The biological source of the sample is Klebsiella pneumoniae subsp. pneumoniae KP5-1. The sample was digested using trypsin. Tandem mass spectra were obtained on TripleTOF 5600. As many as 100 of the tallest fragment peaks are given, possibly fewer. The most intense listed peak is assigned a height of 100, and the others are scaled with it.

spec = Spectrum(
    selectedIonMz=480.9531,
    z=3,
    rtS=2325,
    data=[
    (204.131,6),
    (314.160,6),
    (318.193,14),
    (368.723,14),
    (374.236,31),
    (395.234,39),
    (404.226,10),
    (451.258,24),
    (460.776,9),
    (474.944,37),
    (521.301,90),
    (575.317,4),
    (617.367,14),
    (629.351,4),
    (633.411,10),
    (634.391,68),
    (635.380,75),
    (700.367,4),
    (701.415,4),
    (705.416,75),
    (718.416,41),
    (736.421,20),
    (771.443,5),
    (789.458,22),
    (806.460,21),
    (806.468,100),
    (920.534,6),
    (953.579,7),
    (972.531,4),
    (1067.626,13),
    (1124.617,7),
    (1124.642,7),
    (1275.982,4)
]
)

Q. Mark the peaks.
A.
- y_2 +GK, 204.131
- y_4 +GI, 374.236
- y_5 +F, 521.301
- y_6 +I, 634.391
- y_7 +A, 705.416
- y_8 +T, 806.468
- b_4, 451.258
- b_6 +AL, 635.380
- b_6++, 318.193
- b_7 +T, 736.421
- b_7++, 368.723
- b_8++ +A, 404.226
- b_9 +I, 920.534
- b_9++, 460.776
- b_10 +F, 1067.626
- b_11 +G, 1124.642
- b_6-H2O, 617.367
- b_7-H2O, 718.416
- b_8-H2O, 789.458
- b_8-H2O++, 395.234
- prec-H2O+++, 474.944

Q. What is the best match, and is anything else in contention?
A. HTVIALTAIFGIGK
Estimated confidence: confident, 99%
Alternative assignments: none

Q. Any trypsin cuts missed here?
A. None were missed.